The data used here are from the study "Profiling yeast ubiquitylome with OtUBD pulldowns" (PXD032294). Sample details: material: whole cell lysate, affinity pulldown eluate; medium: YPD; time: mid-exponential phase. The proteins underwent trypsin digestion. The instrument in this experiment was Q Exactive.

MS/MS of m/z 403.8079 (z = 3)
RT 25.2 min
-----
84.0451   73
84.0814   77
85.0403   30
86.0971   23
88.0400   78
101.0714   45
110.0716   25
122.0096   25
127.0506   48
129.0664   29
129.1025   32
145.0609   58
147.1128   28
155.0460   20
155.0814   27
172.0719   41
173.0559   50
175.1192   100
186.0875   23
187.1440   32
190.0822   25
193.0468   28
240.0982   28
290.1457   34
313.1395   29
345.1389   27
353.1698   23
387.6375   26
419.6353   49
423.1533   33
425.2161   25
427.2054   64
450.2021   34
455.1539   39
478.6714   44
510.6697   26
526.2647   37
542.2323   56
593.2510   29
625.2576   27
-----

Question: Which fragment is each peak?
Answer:
- y1 +R, 175.12
- y2 +D, 290.15
- y3 +H, 427.21
- y4 +D, 542.23
- y5²⁺ +M[Oxidation], 345.14
- y6²⁺ +C[Methylthio], 419.64
- y7²⁺ +A, 455.15
- b2 +DG, 173.06
- y5-CH4SO²⁺, 313.14
- y6-CH4SO²⁺, 387.64
- y7-CH4SO²⁺, 423.15
- y8-NH3²⁺, 510.67
- b2-H2O, 155.05
- a1, 88.04
- a2, 145.06
- internal-GQ, 186.09
- immonium Q-NH3, 84.05
- immonium Q, 101.07
- immonium H, 110.07

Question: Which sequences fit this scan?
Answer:
- DGQAC[Methylthio]M[Oxidation]DHDR | confident, 99%

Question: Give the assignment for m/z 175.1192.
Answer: For m/z 175.1192, the assignment is y1: the last residue (R), charge 1+.